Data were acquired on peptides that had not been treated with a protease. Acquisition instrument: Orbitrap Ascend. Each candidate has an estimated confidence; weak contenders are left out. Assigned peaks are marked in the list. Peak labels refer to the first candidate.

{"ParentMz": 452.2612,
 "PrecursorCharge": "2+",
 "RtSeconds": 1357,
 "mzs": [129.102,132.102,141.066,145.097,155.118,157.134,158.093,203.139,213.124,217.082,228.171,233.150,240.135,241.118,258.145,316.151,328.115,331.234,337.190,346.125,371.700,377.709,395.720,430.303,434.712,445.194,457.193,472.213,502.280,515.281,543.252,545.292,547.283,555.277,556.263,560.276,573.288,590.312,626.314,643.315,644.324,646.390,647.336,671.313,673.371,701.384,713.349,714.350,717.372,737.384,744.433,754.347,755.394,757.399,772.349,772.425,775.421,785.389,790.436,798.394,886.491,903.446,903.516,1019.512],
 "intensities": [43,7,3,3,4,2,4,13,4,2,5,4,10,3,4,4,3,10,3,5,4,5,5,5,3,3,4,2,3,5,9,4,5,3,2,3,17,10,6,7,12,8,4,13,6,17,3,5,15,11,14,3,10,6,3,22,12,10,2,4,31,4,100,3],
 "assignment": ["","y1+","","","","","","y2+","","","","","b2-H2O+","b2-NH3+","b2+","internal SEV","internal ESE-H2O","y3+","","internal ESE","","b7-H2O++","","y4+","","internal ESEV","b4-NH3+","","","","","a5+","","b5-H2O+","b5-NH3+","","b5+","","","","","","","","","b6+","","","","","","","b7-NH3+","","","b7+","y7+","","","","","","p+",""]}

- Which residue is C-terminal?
  It is leucine or isoleucine (L/I).

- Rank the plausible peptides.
  - KESEVKAL - firm

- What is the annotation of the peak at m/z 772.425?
  What appears at m/z 772.425 is b7+, namely the first 7 residues (KESEVKA), charge 1+.